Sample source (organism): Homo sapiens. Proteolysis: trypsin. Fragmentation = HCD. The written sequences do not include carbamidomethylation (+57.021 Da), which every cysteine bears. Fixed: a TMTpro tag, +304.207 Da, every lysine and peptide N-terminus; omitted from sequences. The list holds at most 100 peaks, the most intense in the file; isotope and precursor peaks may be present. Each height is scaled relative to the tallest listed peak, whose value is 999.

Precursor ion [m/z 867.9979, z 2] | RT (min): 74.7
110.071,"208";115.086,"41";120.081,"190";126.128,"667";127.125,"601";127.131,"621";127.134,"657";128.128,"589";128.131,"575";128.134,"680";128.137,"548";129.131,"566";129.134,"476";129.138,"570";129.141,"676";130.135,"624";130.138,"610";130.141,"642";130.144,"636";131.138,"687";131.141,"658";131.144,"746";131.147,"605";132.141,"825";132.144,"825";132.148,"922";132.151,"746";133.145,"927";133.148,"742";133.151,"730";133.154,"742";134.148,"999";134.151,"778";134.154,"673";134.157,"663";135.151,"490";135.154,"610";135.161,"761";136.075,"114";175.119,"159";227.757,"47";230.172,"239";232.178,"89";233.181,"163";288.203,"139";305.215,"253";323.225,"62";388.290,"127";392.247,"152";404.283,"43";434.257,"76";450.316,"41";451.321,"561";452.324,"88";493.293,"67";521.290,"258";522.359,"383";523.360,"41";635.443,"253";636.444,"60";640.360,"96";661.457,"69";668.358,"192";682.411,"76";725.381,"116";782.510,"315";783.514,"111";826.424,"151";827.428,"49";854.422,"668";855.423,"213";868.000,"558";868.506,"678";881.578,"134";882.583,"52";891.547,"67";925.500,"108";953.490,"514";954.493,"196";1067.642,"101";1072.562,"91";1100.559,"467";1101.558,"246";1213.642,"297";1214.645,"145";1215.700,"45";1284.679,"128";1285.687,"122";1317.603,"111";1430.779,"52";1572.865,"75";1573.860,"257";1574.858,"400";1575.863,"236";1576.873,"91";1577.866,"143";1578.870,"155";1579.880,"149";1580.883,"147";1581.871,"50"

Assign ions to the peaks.
m/z 451.321: y1 +K
m/z 522.359: y2 +A
m/z 635.443: y3 +L
m/z 782.510: y4 +F
m/z 881.578: y5 +V
m/z 1067.642: y7 +GE
m/z 392.247: b1 +S
m/z 521.290: b2 +E
m/z 668.358: b3 +F
m/z 725.381: b4 +G
m/z 854.422: b5 +E
m/z 953.490: b6 +V
m/z 1100.559: b7 +F
m/z 1213.642: b8 +L
m/z 1284.679: b9 +A
m/z 493.293: a2
m/z 640.360: a3
m/z 826.424: a5
m/z 925.500: a6
m/z 1072.562: a7
m/z 868.000: precursor++
m/z 120.081: F immonium
m/z 305.215: intact tag
m/z 126.128: tag reporter
m/z 127.125: tag reporter
m/z 127.131: tag reporter
m/z 127.134: tag reporter
m/z 128.128: tag reporter
m/z 128.131: tag reporter
m/z 128.134: tag reporter
m/z 128.137: tag reporter
m/z 129.131: tag reporter
m/z 129.134: tag reporter
m/z 129.138: tag reporter
m/z 129.141: tag reporter
m/z 130.135: tag reporter
m/z 130.138: tag reporter
m/z 130.141: tag reporter
m/z 130.144: tag reporter
m/z 131.138: tag reporter
m/z 131.141: tag reporter
m/z 131.144: tag reporter
m/z 131.147: tag reporter
m/z 132.141: tag reporter
m/z 132.144: tag reporter
m/z 132.148: tag reporter
m/z 132.151: tag reporter
m/z 133.145: tag reporter
m/z 133.148: tag reporter
m/z 133.151: tag reporter
m/z 133.154: tag reporter
m/z 134.148: tag reporter
m/z 134.151: tag reporter
m/z 134.154: tag reporter
m/z 134.157: tag reporter
m/z 135.151: tag reporter
m/z 135.154: tag reporter
m/z 135.161: tag reporter
m/z 452.324: y1 isotope
m/z 523.360: y2 isotope
m/z 636.444: y3 isotope
m/z 783.514: y4 isotope
m/z 827.428: a5 isotope
m/z 855.423: b5 isotope
m/z 868.506: precursor++ isotope
m/z 882.583: y5 isotope
m/z 954.493: b6 isotope
m/z 1101.558: b7 isotope
m/z 1214.645: b8 isotope
m/z 1285.687: b9 isotope

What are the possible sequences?
SEFGEVFLAK - high, 99%

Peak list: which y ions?
y1, y2, y3, y4, y5 and y7.

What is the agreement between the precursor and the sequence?
We calculate m/z 867.9997, so the error is -2.1 ppm.